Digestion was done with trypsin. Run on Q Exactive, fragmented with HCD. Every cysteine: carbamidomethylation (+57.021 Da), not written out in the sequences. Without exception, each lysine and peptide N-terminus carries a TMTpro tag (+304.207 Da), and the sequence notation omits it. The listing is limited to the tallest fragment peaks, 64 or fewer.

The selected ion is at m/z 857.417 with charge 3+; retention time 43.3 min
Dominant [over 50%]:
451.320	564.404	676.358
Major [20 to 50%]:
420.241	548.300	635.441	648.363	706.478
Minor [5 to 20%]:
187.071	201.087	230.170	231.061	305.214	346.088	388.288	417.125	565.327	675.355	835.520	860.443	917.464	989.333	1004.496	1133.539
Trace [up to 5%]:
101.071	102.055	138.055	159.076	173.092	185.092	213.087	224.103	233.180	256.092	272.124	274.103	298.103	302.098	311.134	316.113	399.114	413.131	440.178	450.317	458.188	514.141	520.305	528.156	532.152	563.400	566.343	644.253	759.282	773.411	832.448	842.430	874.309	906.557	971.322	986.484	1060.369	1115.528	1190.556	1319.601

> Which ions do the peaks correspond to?
101.071 is Imm-Q | 102.055 is Imm-E | 159.076 is internal EG-28 | 173.092 is internal AE-28 | 185.092 is internal PS | 187.071 is internal EG | 201.087 is internal AE | 231.061 is internal DD | 256.092 is internal GSE-18 | 272.124 is internal AEA | 274.103 is internal GSE | 298.103 is internal EGE-18 | 302.098 is internal GED | 305.214 is cleaved tag | 316.113 is internal EGE | 346.088 is internal DDD | 417.125 is internal GEDD | 420.241 is b1 | 451.320 is y1 | 458.188 is internal PSGSE | 520.305 is a2 | 548.300 is b2 | 564.404 is y2 | 635.441 is y3 | 648.363 is a3 | 676.358 is b3 | 706.478 is y4 | 773.411 is b4 | 832.448 is a5 | 835.520 is y5 | 842.430 is b5-18 | 860.443 is b5 | 906.557 is y6 | 917.464 is b6 | 986.484 is b7-18 | 1004.496 is b7 | 1115.528 is b8-18 | 1133.539 is b8 | 1190.556 is b9 | 1319.601 is b10

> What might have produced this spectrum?
DQQPSGSEGEDDDAEAALK, high, 99%

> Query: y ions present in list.
y1, y2, y3, y4, y5 and y6.